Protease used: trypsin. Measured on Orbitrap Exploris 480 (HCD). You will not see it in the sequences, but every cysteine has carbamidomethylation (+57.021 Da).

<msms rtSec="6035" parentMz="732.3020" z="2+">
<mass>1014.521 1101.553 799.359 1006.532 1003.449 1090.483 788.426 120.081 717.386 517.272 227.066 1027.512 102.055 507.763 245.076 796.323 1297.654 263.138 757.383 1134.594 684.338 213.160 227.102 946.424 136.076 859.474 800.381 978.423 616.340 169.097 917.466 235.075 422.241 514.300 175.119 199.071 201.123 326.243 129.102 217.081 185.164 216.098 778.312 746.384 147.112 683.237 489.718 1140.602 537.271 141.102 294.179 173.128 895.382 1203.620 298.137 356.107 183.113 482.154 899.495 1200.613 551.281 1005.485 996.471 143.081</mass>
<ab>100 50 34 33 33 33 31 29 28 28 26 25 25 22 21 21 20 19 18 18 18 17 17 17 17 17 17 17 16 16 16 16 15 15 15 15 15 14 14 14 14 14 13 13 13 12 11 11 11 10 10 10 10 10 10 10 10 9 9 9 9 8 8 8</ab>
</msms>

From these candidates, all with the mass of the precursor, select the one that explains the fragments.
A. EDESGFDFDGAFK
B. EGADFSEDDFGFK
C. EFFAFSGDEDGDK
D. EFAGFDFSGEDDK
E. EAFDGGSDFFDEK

Choice A (EDESGFDFDGAFK). Match counts for b and y ions: 10 for A, 2 for B, 1 for C, 1 for D and 1 for E.

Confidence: high
Matched peaks:
ion	m/z
a(1)	102.06
F immonium	120.08
y(1)-H2O	129.10
y(1)	147.11
a(2)	217.08
b(2)-H2O	227.07
b(2)	245.08
y(2)	294.18
b(3)-H2O	356.11
y(4)	422.24
y(5)	537.27
y(6)	684.34
y(7)	799.36
y(8)	946.42
y(9)	1003.45
y(10)	1090.48
Likely also present: SM(+15.99)MTTDLVTVSPEATVAEAAR (3+), giving y(1) 175.12, b(2) 235.08, y(5) 517.27, y(6) 616.34, b(6) 683.24, y(7) 717.39, y(8) 788.43, b(7) 796.32, b(8) 895.38, y(9) 917.47, y(10) 1014.52, y(11) 1101.55, y(12) 1200.61